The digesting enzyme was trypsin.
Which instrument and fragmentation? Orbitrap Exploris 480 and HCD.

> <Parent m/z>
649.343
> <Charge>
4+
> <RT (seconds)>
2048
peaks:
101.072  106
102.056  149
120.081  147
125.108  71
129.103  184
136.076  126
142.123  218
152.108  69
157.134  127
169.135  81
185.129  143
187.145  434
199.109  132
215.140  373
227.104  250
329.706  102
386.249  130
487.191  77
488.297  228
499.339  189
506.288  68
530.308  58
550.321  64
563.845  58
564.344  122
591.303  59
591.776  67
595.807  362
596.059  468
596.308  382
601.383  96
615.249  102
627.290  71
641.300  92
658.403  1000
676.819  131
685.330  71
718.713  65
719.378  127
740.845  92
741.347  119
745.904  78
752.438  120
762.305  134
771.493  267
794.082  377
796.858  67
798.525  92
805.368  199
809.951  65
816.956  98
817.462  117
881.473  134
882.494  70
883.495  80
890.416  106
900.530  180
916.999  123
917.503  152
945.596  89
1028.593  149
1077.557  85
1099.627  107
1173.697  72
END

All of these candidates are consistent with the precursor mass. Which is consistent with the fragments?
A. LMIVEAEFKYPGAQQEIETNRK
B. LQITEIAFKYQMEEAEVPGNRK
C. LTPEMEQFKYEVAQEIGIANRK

(C)
A count of matched b and y ions gives 1 for A, 1 for B and 18 for C.

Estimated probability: 99%
Assigned peaks: 152.108 (y2++) | 488.297 (y4) | 601.383 (y5) | 658.403 (y6) | 329.706 (y6++) | 771.493 (y7) | 386.249 (y7++) | 900.530 (y8) | 1028.593 (y9) | 1099.627 (y10) | 550.321 (y10++) | 745.904 (y13++) | 809.951 (y14++) | 883.495 (y15++) | 1077.557 (y18++) | 718.713 (y18+++) | 794.082 (y20+++) | 595.807 (y20++++) | 215.140 (b2) | 129.103 (y1-H2O) | 506.288 (y9-NH3++) | 187.145 (a2) | 157.134 (IA-CO internal) | 185.129 (IA internal) | 199.109 (TP internal) | 227.104 (PE internal) | 487.191 (PEME internal) | 615.249 (PEMEQ internal) | 101.072 (imm(Q)) | 102.056 (imm(E)) | 120.081 (imm(F)) | 136.076 (imm(Y)) | 596.059 (y20++++ M+1) | 596.308 (y20++++ M+2)